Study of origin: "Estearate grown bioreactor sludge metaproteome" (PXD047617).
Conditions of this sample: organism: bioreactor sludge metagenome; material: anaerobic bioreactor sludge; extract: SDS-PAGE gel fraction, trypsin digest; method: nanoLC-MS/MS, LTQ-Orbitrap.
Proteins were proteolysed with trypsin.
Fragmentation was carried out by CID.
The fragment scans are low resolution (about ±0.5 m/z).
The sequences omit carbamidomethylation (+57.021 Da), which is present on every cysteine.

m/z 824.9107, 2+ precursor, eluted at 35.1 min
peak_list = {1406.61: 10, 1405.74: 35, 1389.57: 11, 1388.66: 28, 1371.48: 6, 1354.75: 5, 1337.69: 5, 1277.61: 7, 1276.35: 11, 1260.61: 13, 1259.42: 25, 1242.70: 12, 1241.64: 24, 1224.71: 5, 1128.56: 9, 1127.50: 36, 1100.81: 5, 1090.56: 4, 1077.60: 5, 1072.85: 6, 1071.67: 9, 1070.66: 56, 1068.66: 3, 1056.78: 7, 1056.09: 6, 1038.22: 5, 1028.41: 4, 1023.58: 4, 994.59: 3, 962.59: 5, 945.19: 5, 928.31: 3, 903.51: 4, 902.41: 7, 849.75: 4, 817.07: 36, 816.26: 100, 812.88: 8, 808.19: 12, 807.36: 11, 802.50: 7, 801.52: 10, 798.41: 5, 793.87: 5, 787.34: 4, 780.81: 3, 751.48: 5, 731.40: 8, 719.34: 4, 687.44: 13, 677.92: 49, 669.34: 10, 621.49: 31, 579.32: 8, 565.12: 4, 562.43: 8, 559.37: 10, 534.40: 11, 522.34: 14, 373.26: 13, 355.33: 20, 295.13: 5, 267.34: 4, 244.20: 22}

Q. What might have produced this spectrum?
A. FFLNGPATNGAWEPK
Match probability: 0.99

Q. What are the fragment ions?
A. y2+ 244.20, a2+ 267.34, b2+ 295.13, y3-H2O+ 355.33, y3+ 373.26, b4+ 522.34, y4+ 559.37, b5-NH3+ 562.43, b5+ 579.32, y12++ 621.49, y13++ 677.92, y6+ 687.44, y14++ 751.48, y7+ 801.52, y7+ M+1 802.50, p-H2O++ 816.26, y8+ 902.41, y8+ M+1 903.51, b9+ 962.59, y10+ 1070.66, y10+ M+1 1071.67, b11+ 1090.56, y11+ 1127.50, y11+ M+1 1128.56, y12-NH3+ 1224.71, y12+ 1241.64, y12+ M+1 1242.70, y13-NH3+ 1337.69, y13+ 1354.75, b13-NH3+ 1388.66, b13-NH3+ M+1 1389.57, b13+ 1405.74, b13+ M+1 1406.61

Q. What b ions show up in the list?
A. b2, b4, b5, b9, b11 and b13.

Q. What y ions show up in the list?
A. y2, y3, y4, y6, y7, y8, y10, y11, y12, y13 and y14.

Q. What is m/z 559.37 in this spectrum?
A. Ion: y4+. m/z: 559.37. Corresponds to the last 4 residues (WEPK), charge 1+.

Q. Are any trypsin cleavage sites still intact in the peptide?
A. Count: 0.